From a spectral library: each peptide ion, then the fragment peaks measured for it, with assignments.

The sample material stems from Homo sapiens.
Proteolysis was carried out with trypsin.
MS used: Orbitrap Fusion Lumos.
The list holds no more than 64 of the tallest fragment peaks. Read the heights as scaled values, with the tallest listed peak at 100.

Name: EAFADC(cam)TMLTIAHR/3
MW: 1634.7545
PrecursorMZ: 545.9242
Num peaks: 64
136.075 34
143.117 7
155.081 28
159.091 10
171.149 7
173.091 35 a2+
173.128 16
175.118 40 y1+
183.076 23 b2-H2O+
185.091 11
191.117 28 int. AF-CO
201.086 17 b2+
201.122 20
203.102 54
215.138 12 int. LT
217.080 8
219.112 14 int. AF
223.107 11
231.097 77
251.103 10
267.148 22
286.103 11
295.144 16
302.149 11
312.177 18 y2+
316.149 12
330.146 22 b3-H2O+
334.140 12 int. FAD
335.193 16
357.139 10
359.103 10 int. DC(cam)T-H2O
364.165 32
377.112 12 int. DC(cam)T
380.161 7
382.175 11
383.214 55 y3+
393.123 7 int. C(cam)TM
401.239 8
421.718 10
429.235 13
448.276 11
471.768 9 y8++
496.299 46 y4+
537.298 22
551.778 16 y9++
597.346 100 y5+
609.292 25 y10++
644.810 21 y11++
645.310 25 y11++ isotope
660.428 12
673.361 22
693.415 7
710.430 84 y6+
747.460 62
769.445 7
841.470 51 y7+
842.461 31
843.443 8
860.544 66
891.468 11
942.516 52 y8+
1031.571 7
1102.545 7 y9+
1217.577 9 y10+
Est. probability: 0.99

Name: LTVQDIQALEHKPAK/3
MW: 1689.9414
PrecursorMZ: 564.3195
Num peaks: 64
142.122 10
143.117 5
147.112 12 y1+
152.106 7
169.133 40
173.128 17
175.118 5
178.191 6
187.143 24 a2+
197.128 15 b2-H2O+
201.122 8 y2-NH3+
211.108 4
215.138 19 b2+
217.136 50
228.134 9
244.092 8
245.131 10
249.097 5
266.160 7
294.180 5
296.197 6 b3-H2O+
306.144 4
312.155 4
315.202 26 y3+
322.187 5
340.150 4
343.160 10 int. VQD
357.175 5 int. QDI
360.157 4
443.298 5 y4+
444.209 4 int. TVQD
454.208 6
503.284 4
508.276 9
511.232 26
511.787 4
567.833 5 y10++
579.323 4
580.351 8 y5+
610.302 14
625.347 11 y11++
633.296 5
680.368 9 b12-NH3++
680.866 22 y12-NH3++
689.377 14 y12++
689.879 18 y12++ isotope
709.398 8 y6+
738.912 21 y13++
742.365 5
770.331 26
789.435 11 y14++
789.933 13 y14++ isotope
794.927 4
813.445 4
822.476 8 y7+
885.358 100
893.515 17 y8+
935.487 4
1004.554 5 y9-NH3+
1016.397 45
1021.577 12 y9+
1135.655 4
1249.684 8 y11+
1250.690 9 y11+ isotope
Est. probability: 0.99

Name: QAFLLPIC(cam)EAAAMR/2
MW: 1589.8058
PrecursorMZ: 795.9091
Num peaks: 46
136.076 3
140.862 2
144.357 2
147.111 3
173.127 11
175.118 4 y1+
200.102 6 b2+
200.873 3
201.123 5
207.291 2
212.102 3
237.122 6
246.490 3
260.150 3
261.161 3
294.396 3
329.160 4 b3-H2O+
332.198 4
347.170 17 b3+
351.165 4
368.193 7
391.233 6
415.231 5
432.256 3 a4+
439.458 3
442.244 5 b4-H2O+
443.226 6 b4-NH3+
460.252 8 b4+
466.591 3
471.287 5
474.603 4
519.272 4 y5+
583.257 3
701.302 5
780.806 3
808.339 5 y7+
831.453 8
880.428 8
1018.477 100 y9+
1075.568 4
1091.536 24
1130.528 3
1131.558 21 y10+
1146.609 4
1244.640 9 y11+
1391.694 5 y12+
Est. probability: 0.99